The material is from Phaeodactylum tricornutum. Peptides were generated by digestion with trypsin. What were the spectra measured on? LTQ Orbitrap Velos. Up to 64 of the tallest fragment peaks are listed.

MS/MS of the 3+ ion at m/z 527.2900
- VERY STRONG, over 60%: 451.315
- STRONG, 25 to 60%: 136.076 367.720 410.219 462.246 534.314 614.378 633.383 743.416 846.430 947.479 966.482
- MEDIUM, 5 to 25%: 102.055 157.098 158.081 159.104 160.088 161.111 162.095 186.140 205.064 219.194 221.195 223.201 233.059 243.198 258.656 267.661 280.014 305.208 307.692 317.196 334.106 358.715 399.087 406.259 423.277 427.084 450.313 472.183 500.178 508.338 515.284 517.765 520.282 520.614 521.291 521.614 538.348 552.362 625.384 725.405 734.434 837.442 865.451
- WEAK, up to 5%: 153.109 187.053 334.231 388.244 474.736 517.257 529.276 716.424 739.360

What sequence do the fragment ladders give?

The neutral mass is 1578.848 Da for the 3+ precursor at m/z 527.2900.

We read the y series from the C-terminus, starting from water plus a proton (19.018):
y1 451.315: +432.297 = K(+304.21)
y2 614.378: +163.063 = Y
y3 743.416: +129.038 = E
y4 846.430: +103.014 = C
y5 947.479: +101.049 = T
Difference between MH+ and the last y ion: 632.38 = a gap (residues unknown)

In the b series, reading runs from the N-terminus and begins at a proton (1.007):
b1 406.259: +405.252 = T with the terminal +304.21
b2 534.314: +128.055 = Q
b3 633.383: +99.069 = V
b4 734.434: +101.051 = T
b5 837.442: +103.008 = C
b6 966.482: +129.040 = E
Gap from the last b ion to MH+ - H2O: 595.36 = a gap that fits K(+304.21) + Y (order open)

The spectrum matches (itraq8)-TQVTCEYK(itraq8), whose calculated mass is 1578.854 Da.

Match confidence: 0.99
Fragment matches: 451.32 -> y(1) | 614.38 -> y(2) | 307.69 -> y(2)++ | 743.42 -> y(3) | 846.43 -> y(4) | 947.48 -> y(5) | 406.26 -> b(1) | 534.31 -> b(2) | 633.38 -> b(3) | 734.43 -> b(4) | 837.44 -> b(5) | 966.48 -> b(6) | 725.41 -> y(3)-H2O | 716.42 -> b(4)-H2O | 521.29 -> p-H2O+++ | 521.61 -> p-NH3+++ | 187.05 -> int TC-H2O | 205.06 -> int TC | 233.06 -> int CE | 334.11 -> int TCE | 102.06 -> imm E | 136.08 -> imm Y